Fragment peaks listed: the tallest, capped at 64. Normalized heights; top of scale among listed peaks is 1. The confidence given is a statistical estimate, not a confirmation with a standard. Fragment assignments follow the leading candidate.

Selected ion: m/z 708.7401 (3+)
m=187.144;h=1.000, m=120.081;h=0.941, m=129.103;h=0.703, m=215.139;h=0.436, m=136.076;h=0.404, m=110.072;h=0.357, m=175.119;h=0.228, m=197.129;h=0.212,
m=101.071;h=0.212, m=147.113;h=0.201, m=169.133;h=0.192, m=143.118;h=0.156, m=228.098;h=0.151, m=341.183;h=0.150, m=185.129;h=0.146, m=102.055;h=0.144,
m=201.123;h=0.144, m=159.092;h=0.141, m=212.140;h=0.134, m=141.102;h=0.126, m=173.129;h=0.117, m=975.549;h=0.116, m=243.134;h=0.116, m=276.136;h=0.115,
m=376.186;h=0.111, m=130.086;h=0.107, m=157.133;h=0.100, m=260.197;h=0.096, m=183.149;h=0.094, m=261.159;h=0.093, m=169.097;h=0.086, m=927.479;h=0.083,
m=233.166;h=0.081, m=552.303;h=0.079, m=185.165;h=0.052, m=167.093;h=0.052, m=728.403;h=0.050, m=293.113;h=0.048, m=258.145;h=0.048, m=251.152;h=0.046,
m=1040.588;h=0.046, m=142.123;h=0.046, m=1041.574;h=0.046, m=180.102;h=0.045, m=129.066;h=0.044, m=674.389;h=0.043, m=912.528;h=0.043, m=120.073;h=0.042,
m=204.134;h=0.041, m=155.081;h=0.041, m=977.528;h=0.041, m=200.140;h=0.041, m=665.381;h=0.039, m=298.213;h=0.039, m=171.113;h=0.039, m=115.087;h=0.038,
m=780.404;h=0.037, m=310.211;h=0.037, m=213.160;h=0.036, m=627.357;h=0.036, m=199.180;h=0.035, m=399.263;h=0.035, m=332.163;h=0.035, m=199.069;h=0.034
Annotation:
  187.144 a(2)
  120.081 F immonium
  129.103 y(1)-18
  215.139 b(2)
  136.076 Y immonium
  197.129 b(2)-18
  147.113 y(1)
  185.129 int. LA
  102.055 E immonium
  243.134 int. EI
  276.136 int. M(+15.99)K
  376.186 int. LFD
  130.086 y(1)-17
  157.133 int. LA-28
  260.197 y(2)
  261.159 int. LF
  927.479 y(7)
  233.166 int. LF-28
  552.303 y(4)
  185.165 int. VL-28
  293.113 int. YE
  665.381 y(5)
  298.213 int. ILA
  780.404 y(6)
  310.211 b(3)-18
  213.160 int. VL
  399.263 b(4)
  332.163 int. ALM(+15.99)
Call: TILALM(+15.99)KTPVLFDIYEIK (very likely, 90%)
Mods: oxidation on M6 | Theoretical neutral mass: 2123.1952 Da | Explained intensity: 63% | Backbone bonds with an ion: 8 of 17 | Protein match: Annexin A11 (ANXA11, P50995) | Stretches of unproven order: T1-I2, L3-A4, L5-L11, Y15-E16

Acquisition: Sample source (organism): Homo sapiens. Experimental condition: strain: HUVEC (primary human umbilical vein endothelial cells); material: endothelial cells; extract: cytoplasmic protein fraction; treatment: untreated control; method: Q Exactive, data-dependent acquisition, label-free. Cleavage enzyme: trypsin. Precursors were fragmented using HCD.